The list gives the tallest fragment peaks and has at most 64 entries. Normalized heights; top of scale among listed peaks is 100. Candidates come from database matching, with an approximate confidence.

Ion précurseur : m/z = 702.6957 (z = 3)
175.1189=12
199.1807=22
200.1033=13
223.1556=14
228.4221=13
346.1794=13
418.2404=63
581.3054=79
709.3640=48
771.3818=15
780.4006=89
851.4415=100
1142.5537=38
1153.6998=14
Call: LKDDPTTLEELAAQYGVSR [0.90]
Modifications: none
Molecular formula: C91H148N24O33
Explained intensity: 88%
Backbone bonds with an ion: 8 of 18
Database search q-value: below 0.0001
Protein match: RNA polymerase sigma factor RpoH (rpoH, B8H3C3)
Order not fixed by the main ion series: L1-T7, L8-E10, G16-S18
Labelled peaks:
175.1189=12 [y1]
199.1807=22 [unknown]
200.1033=13 [internal AQ]
223.1556=14 [unknown]
228.4221=13 [unknown]
346.1794=13 [y6-H2O++]
418.2404=63 [y4]
581.3054=79 [y5]
709.3640=48 [y6]
771.3818=15 [b7]
780.4006=89 [y7]
851.4415=100 [y8]
1142.5537=38 [b10]
1153.6998=14 [unknown]

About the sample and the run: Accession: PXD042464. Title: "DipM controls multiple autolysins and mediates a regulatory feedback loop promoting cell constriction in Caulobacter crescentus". The sample was taken from Caulobacter vibrioides. Digestion was done with trypsin. Spectra were recorded on Q Exactive Plus using HCD fragmentation.